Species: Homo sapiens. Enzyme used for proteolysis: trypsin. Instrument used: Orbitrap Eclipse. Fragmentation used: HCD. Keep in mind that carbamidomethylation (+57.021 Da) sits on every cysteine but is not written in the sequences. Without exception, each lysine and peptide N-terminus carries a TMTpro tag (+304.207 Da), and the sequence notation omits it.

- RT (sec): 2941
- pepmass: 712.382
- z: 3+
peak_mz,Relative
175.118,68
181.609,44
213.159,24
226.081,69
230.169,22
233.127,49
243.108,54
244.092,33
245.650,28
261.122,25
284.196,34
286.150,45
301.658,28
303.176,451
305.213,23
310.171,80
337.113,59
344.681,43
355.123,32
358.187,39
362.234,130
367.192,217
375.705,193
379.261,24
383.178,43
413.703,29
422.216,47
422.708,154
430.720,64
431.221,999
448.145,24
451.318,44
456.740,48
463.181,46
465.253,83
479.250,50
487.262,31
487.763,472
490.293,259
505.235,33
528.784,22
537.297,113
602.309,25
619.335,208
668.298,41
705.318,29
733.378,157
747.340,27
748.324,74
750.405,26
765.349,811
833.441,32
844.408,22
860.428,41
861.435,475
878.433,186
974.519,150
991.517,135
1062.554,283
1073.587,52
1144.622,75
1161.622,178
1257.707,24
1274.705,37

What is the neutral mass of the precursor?
2134.124 Da, which is the difference m/z − 1.00728 multiplied by 3.

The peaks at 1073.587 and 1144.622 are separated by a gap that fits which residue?
A difference of 71.035 is observed; it matches alanine (A), residue mass 71.037.

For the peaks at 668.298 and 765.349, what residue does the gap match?
The gap comes to 97.051. The residue that fits is proline (P), residue mass 97.053.

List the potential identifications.
1. GQENQLVALIPYSDQR | confident, 99%

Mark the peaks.
y(1) 175.118, int LV 213.159, int EN-H2O 226.081, int PY-CO 233.127, int NQ 243.108, int EN 244.092, int PY 261.122, int LVA 284.196, y(2)-NH3 286.150, y(2) 303.176, cleaved tag 305.213, b(1) 362.234, y(6) 2+ 383.178, int PYSD 463.181, b(2) 490.293, y(4) 505.235, b(3)-NH3 602.309, b(3) 619.335, y(5) 668.298, b(4) 733.378, y(6)-H2O 747.340, y(6)-NH3 748.324, y(6) 765.349, a(5) 833.441, b(5)-NH3 844.408, y(7)-H2O 860.428, b(5) 861.435, y(7) 878.433, b(6) 974.519, y(8) 991.517, y(9) 1062.554, b(7) 1073.587, b(8) 1144.622, y(10) 1161.622, b(9) 1257.707, y(11) 1274.705

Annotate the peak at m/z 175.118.
m/z 175.118 is y(1): the last residue (R), charge 1+.

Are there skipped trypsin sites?
Missed cleavages: none.

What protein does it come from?
Transmembrane protein 106B (TMEM106B, Q9NUM4), residues 73 to 88.

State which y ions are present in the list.
y1, y2, y4, y5, y6, y7, y8, y9, y10 and y11.